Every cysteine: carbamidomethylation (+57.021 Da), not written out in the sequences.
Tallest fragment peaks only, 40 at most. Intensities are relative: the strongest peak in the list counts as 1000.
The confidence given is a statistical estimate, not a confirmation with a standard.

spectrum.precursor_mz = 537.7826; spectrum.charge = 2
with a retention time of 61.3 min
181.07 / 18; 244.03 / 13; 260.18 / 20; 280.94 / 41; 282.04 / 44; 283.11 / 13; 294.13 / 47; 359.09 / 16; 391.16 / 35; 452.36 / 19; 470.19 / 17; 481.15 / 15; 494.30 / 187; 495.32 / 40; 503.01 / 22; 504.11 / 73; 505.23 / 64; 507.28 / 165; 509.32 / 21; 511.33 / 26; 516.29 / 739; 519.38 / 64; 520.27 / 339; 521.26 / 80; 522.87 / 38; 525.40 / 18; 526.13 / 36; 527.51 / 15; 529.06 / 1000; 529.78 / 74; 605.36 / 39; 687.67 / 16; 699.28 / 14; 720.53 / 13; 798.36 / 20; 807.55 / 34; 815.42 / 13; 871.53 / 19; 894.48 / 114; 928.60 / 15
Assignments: y5 605.36, y7 807.55, y8 894.48, b4 470.19, b7-NH3 798.36, precursor-H2O^2 529.06
Possible identities:
1. [Carbamyl]-HSSDFVVIK, probability 0.75
Measured neutral mass: 1073.551 Da

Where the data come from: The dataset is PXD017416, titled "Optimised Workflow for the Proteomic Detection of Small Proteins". organism=Bacillus subtilis subsp. subtilis str. 168. Sample details: strain: 168 trp+; material: cells; extract: Lys-C digest; method: LTQ Orbitrap Elite, CID. Which fragmentation method? CID. Fragment tolerance: 0.5 m/z.